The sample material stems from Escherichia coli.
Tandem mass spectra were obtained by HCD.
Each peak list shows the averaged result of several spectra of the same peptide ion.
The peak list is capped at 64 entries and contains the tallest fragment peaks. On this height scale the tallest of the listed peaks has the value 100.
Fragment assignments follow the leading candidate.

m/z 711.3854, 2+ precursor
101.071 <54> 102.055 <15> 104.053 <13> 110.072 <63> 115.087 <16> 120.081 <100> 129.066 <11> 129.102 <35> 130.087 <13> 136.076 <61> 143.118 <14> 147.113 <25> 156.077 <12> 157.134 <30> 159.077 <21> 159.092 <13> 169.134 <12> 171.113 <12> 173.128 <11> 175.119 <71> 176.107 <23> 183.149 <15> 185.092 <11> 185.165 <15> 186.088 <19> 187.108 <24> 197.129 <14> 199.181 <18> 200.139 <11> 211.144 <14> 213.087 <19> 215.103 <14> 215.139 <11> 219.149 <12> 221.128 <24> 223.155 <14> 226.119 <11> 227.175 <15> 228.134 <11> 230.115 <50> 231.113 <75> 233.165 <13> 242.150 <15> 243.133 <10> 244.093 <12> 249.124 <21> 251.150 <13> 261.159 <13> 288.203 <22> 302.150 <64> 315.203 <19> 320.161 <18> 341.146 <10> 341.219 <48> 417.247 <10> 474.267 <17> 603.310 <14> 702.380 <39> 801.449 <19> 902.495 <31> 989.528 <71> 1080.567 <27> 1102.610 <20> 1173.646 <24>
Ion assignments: 120.081 is F immonium | 231.113 is b2-H2O | 989.528 is y9 | 175.119 is y1 | 302.150 is b3-H2O | 702.380 is y6 | 902.495 is y8 | 221.128 is a2 | 1173.646 is y11 | 249.124 is b2 | 1102.610 is y10 | 801.449 is y7 | 320.161 is b3 | 474.267 is y4 | 102.055 is E immonium | 603.310 is y5
Top hit: FTALSTVVEAIDR
ID confidence: near certain, 99%
Molecular formula: C63H104N16O21
Calculated mass: 1420.7562 Da
Share of listed intensity explained: 40%
Backbone bonds with an ion: 9 of 12
Protein: ATP-dependent 6-phosphofructokinase isozyme 1 (pfkA, P0A796)
Residues: 141-153
Residues whose order the peaks leave open: F1-T2, A10-D12